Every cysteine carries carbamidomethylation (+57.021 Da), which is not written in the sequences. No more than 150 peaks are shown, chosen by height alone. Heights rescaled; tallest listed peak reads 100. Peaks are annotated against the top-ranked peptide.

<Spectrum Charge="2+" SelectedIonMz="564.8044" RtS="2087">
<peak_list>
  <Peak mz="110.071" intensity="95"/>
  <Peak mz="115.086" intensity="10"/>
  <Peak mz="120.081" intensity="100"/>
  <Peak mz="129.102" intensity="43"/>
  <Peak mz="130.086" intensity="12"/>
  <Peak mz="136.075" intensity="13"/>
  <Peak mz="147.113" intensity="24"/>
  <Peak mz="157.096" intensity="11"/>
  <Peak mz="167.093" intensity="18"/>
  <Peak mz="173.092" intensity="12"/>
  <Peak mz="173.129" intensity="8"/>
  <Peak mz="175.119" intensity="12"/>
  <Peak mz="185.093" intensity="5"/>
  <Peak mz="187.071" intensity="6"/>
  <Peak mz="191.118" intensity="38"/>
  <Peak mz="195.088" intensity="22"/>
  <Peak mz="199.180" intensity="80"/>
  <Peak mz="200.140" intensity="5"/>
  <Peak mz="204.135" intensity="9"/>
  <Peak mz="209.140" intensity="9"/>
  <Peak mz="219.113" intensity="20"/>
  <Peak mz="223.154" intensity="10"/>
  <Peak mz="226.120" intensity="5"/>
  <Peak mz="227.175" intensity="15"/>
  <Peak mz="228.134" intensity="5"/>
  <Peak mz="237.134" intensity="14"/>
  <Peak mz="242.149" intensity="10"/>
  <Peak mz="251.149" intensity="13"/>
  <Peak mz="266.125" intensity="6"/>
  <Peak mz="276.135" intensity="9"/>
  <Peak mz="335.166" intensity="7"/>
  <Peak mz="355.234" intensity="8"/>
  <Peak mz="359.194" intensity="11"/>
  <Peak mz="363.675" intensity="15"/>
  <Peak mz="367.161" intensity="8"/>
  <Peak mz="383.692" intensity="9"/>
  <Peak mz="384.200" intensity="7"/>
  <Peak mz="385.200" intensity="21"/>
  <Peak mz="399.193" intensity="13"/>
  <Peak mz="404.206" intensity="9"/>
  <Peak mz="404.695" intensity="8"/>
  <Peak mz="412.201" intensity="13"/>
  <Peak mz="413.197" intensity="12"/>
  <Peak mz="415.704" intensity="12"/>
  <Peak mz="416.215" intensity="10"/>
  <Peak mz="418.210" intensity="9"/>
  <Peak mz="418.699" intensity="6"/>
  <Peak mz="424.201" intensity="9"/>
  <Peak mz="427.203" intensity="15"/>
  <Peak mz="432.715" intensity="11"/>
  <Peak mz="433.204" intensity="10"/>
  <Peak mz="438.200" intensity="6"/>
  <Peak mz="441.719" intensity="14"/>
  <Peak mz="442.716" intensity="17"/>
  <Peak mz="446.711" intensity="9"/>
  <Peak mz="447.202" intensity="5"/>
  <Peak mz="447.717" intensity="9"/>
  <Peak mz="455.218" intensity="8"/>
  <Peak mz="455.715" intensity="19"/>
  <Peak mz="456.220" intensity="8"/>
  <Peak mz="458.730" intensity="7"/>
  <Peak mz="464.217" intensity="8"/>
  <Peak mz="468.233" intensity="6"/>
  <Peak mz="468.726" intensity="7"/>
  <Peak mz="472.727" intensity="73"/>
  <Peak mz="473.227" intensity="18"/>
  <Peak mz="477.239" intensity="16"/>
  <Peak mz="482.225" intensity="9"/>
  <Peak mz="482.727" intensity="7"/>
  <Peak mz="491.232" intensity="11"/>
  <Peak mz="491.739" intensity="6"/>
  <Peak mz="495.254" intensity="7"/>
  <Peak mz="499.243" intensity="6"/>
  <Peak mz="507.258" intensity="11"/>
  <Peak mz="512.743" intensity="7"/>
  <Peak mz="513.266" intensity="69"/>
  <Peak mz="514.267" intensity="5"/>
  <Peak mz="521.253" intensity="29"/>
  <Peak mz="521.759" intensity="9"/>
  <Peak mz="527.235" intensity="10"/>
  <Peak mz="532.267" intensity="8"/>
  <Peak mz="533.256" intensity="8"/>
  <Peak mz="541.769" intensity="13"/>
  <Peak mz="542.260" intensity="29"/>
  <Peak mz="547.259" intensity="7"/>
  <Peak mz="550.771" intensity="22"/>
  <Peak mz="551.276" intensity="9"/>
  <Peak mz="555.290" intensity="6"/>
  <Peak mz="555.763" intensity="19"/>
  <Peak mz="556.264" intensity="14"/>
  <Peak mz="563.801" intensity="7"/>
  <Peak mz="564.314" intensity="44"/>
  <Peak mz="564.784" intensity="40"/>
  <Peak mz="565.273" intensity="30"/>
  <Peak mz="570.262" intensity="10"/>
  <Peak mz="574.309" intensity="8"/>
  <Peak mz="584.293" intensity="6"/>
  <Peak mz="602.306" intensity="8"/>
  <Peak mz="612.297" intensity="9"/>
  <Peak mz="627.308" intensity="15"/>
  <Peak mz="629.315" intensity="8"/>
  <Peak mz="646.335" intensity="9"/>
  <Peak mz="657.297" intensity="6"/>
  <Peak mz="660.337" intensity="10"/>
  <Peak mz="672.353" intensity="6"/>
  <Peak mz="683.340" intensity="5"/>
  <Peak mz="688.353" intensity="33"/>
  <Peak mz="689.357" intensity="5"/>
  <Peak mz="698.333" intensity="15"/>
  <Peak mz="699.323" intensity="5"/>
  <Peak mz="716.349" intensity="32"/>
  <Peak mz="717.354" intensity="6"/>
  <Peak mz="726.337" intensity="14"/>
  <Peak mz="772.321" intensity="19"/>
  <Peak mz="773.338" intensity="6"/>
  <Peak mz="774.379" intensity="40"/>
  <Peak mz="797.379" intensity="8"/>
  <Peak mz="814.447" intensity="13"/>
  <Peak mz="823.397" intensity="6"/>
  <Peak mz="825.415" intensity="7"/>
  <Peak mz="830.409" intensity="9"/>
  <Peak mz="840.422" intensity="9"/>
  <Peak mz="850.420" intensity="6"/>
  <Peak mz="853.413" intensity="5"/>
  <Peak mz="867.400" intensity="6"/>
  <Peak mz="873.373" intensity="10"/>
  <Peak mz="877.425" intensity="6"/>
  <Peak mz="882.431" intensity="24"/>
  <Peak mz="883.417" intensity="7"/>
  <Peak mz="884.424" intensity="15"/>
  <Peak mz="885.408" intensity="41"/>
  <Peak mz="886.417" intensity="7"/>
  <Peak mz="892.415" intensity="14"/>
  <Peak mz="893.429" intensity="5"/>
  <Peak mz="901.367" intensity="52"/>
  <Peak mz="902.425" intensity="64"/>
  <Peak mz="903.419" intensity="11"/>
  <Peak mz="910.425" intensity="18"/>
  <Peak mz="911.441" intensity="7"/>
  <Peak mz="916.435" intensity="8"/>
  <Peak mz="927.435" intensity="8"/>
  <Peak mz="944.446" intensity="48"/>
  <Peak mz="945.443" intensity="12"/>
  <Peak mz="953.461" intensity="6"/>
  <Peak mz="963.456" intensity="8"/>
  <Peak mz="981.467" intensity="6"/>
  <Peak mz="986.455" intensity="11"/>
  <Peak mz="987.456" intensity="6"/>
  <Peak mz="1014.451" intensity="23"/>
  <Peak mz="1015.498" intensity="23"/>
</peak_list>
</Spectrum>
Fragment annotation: y1 +K (147.113); y3 +PD (359.194); y4 +G (416.215); y5 +P (513.266); y6 +N (627.308); y7 +F (774.379); b2 +II (227.175); b3 +Q (355.234); y1-18 (129.102); y1-17 (130.086); y5-18 (495.254); y8-18 (884.424); y8-17 (885.408); y8-18^2 (442.716); a2 (199.180); internal-PGPD (367.161); imm(F) (120.081); y5 13C (514.267); y8-17 13C (886.417)
Candidate peptides:
* IIQFNPGPDK - 99%
PTMs: none
Elemental formula: C52H81N13O15
Calculated mass: 1127.5975 Da
Error: -2.9 ppm
Share of listed intensity explained: 23%
Species: Mus musculus
Measured neutral mass: 1127.594 Da
Order not fixed by the main ion series: P8-D9

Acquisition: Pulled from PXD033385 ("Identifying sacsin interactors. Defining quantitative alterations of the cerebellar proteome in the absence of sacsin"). The study covers Homo sapiens and Mus musculus. The sample: strain: C57BL/6; material: cerebellum; genotype: wild type; extract: whole tissue lysate (8 M urea); method: Orbitrap Exploris 480. The proteins underwent trypsin digestion. Ion dissociation was performed by HCD.